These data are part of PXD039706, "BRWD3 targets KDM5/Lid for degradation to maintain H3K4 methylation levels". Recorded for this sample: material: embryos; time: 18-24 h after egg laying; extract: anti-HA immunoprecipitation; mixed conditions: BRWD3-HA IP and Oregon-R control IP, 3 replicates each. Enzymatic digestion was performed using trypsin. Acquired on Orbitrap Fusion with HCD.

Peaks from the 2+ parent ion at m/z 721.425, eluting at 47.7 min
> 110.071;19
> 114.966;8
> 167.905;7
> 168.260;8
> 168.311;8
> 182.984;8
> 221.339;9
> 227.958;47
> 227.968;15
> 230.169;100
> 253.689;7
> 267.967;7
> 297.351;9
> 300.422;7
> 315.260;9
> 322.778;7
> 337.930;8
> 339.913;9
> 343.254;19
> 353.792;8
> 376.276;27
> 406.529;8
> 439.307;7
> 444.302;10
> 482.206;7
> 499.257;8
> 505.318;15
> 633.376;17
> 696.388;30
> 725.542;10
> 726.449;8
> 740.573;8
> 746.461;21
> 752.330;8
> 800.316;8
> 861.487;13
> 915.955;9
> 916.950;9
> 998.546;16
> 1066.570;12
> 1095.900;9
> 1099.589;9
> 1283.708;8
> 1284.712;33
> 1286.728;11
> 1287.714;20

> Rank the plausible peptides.
(tmt)-LTHDLQEK(tmt)
Probability correct: 99%

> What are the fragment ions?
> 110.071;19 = immonium H
> 114.966;8 = none
> 167.905;7 = none
> 168.260;8 = none
> 168.311;8 = none
> 182.984;8 = none
> 221.339;9 = none
> 227.958;47 = none
> 227.968;15 = none
> 230.169;100 = tag ion
> 253.689;7 = none
> 267.967;7 = none
> 297.351;9 = none
> 300.422;7 = none
> 315.260;9 = a1
> 322.778;7 = none
> 337.930;8 = none
> 339.913;9 = none
> 343.254;19 = b1
> 353.792;8 = none
> 376.276;27 = y1
> 406.529;8 = none
> 439.307;7 = none
> 444.302;10 = b2
> 482.206;7 = none
> 499.257;8 = none
> 505.318;15 = y2
> 633.376;17 = y3
> 696.388;30 = b4
> 725.542;10 = none
> 726.449;8 = none
> 740.573;8 = none
> 746.461;21 = y4
> 752.330;8 = none
> 800.316;8 = none
> 861.487;13 = y5
> 915.955;9 = none
> 916.950;9 = none
> 998.546;16 = y6
> 1066.570;12 = b7
> 1095.900;9 = none
> 1099.589;9 = y7
> 1283.708;8 = none
> 1284.712;33 = none
> 1286.728;11 = none
> 1287.714;20 = none

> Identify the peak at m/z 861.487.
The signal at m/z 861.487 corresponds to y5, namely the last 5 residues (DLQEK), charge 1+.